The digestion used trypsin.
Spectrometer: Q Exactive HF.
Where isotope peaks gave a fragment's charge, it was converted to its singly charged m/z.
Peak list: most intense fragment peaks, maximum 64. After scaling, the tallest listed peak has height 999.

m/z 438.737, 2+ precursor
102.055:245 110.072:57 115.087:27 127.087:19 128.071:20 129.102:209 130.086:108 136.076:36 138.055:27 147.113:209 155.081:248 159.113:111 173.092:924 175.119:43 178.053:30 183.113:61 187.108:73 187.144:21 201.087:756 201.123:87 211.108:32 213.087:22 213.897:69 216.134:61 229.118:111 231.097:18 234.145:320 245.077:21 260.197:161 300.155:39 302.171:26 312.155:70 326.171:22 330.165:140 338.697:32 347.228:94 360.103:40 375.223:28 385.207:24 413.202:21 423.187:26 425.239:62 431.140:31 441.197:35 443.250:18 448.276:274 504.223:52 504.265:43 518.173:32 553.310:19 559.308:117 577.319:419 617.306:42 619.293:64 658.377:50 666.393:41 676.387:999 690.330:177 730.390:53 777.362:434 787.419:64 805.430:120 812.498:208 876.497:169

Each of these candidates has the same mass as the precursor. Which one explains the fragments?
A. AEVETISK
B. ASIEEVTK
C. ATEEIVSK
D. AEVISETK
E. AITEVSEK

Candidate A.

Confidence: almost certain, 99%
Ion assignments: 102.06 immonium E; 129.10 y1-H2O; 130.09 y1-NH3; 147.11 y1; 173.09 a2; 183.11 IS-H2O internal; 201.09 b2; 201.12 IS internal; 211.11 EV-H2O internal; 213.09 ET-H2O internal; 216.13 y2-H2O; 229.12 EV internal; 231.10 ET internal; 234.15 y2; 300.16 b3; 302.17 TIS internal; 312.16 VET-H2O internal; 330.17 VET internal; 338.70 y6++; 347.23 y3; 443.25 VETI internal; 448.28 y4; 559.31 y5-H2O; 577.32 y5; 658.38 y6-H2O; 676.39 y6; 787.42 y7-H2O; 805.43 y7